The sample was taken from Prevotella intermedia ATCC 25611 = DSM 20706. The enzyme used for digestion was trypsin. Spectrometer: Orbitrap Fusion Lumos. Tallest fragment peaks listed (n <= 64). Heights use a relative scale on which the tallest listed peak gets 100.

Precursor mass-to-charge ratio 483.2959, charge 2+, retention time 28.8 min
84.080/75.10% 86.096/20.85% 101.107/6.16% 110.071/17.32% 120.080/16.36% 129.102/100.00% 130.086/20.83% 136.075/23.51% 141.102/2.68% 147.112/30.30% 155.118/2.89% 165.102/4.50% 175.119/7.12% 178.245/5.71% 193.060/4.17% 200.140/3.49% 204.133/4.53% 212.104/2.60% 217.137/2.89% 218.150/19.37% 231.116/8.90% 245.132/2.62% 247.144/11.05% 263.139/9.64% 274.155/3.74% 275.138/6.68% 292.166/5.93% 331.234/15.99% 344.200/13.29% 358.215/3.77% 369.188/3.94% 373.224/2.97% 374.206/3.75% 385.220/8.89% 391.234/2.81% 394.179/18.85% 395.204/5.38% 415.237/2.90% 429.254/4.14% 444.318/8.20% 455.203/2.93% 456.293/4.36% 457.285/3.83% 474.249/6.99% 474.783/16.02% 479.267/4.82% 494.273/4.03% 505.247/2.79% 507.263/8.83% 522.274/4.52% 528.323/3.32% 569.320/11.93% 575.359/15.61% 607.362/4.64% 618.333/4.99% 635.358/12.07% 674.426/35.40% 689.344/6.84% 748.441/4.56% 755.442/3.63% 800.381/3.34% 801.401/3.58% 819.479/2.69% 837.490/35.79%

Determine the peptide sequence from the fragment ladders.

For the precursor at m/z 483.2959 in charge state 2+, the neutral mass is 964.577 Da.

y series from the C-terminal end, starting value H2O + H+ (19.018):
y1 147.112: +128.094 = K
y2 218.150: +71.038 = A
y3 331.234: +113.084 = L/I
y4 444.318: +113.084 = L/I
y5 575.359: +131.041 = M
y6 674.426: +99.067 = V
y7 837.490: +163.064 = Y
The whole peptide (MH+) lies 128.09 above the last y ion, matching K

Beginning at a proton (1.007), read the b ions from the N-terminus:
b2 292.166: +291.159 = a gap that may be K + Y (this step gives no order)
b3 391.234: +99.068 = V
b4 522.274: +131.040 = M
b5 635.358: +113.084 = L/I
b6 748.441: +113.083 = L/I
b7 819.479: +71.038 = A
Remainder from the last b ion to MH+ minus water: 128.09 = K

So the match is KYVMILAK, and its mass works out to 964.578 Da. The steps do not tell L from I, so the letters chosen there are not shown by the ladders.

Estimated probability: 0.99
Peaks accounted for:
* 84.080 = Imm-K-NH3
* 86.096 = Imm-L/I
* 101.107 = a1
* 129.102 = y1-H2O
* 130.086 = y1-NH3
* 136.075 = Imm-Y
* 147.112 = y1
* 200.140 = y2-H2O
* 217.137 = internal MI-CO
* 218.150 = y2
* 231.116 = internal VM
* 245.132 = internal MI
* 263.139 = internal YV
* 274.155 = b2-H2O
* 275.138 = b2-NH3
* 292.166 = b2
* 331.234 = y3
* 344.200 = internal VMI
* 358.215 = internal MIL
* 373.224 = b3-H2O
* 374.206 = b3-NH3
* 391.234 = b3
* 394.179 = internal YVM
* 429.254 = internal MILA
* 444.318 = y4
* 457.285 = internal VMIL
* 474.783 = precursor-NH3²⁺
* 505.247 = b4-NH3
* 507.263 = internal YVMI
* 522.274 = b4
* 575.359 = y5
* 607.362 = a5
* 618.333 = b5-NH3
* 635.358 = b5
* 674.426 = y6
* 748.441 = b6
* 819.479 = b7
* 837.490 = y7